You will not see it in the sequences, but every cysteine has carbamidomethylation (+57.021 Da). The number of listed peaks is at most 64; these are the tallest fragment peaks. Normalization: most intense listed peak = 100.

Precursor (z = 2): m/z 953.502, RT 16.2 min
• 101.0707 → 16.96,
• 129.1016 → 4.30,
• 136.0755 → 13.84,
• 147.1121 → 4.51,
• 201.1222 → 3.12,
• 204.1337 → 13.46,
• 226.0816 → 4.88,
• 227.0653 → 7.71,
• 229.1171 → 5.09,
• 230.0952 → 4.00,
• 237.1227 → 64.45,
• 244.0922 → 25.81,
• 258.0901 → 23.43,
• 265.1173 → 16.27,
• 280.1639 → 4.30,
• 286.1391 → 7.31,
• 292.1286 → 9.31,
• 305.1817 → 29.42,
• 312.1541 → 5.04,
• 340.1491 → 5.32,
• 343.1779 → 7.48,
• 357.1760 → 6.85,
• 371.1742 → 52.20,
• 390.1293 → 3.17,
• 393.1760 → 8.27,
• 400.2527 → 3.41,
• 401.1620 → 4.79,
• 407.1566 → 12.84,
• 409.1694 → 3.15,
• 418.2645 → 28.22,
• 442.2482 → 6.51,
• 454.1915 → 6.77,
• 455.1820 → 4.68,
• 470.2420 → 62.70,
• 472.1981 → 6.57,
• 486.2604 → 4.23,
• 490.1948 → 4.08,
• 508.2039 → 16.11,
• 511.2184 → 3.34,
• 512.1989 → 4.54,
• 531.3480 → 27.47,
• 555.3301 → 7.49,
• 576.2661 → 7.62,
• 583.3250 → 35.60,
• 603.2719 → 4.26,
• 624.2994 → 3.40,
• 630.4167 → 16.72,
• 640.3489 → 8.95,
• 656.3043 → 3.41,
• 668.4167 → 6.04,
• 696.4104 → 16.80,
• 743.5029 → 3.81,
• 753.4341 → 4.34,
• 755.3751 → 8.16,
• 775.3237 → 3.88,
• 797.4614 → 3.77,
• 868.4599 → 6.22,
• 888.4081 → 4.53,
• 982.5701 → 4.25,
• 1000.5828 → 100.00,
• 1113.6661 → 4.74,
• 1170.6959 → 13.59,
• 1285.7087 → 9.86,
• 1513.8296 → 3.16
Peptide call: TYQDLDGLPCIVILTGK, confident, 99%
Calculated mass: 1904.9918 Da; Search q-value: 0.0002
Annotated peaks: 101.0707 Imm-Q; 129.1016 y1-H2O+; 136.0755 Imm-Y; 147.1121 y1+; 201.1222 internal-DL-CO; 204.1337 y2+; 229.1171 internal-DL; 230.0952 internal-PC-CO; 237.1227 a2+; 244.0922 internal-QD; 258.0901 internal-PC; 265.1173 b2+; 286.1391 internal-LDG; 292.1286 internal-YQ; 305.1817 y3+; 357.1760 internal-QDL; 371.1742 internal-LPC; 393.1760 b3+; 400.2527 y4-H2O+; 407.1566 internal-YQD; 418.2645 y4+; 470.2420 internal-PCIV; 490.1948 b4-H2O+; 508.2039 b4+; 531.3480 y5+; 583.3250 internal-PCIVI; 603.2719 b5-H2O+; 630.4167 y6+; 696.4104 internal-PCIVIL; 743.5029 y7+; 775.3237 b7-H2O+; 888.4081 b8-H2O+; 982.5701 y9-H2O+; 1000.5828 y9+; 1113.6661 y10+; 1170.6959 y11+; 1285.7087 y12+; 1513.8296 y14+

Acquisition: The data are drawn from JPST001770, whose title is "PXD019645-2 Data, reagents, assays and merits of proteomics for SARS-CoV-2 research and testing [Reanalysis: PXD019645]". The proteins had been digested by trypsin. Note that the instrument was Orbitrap Fusion Lumos.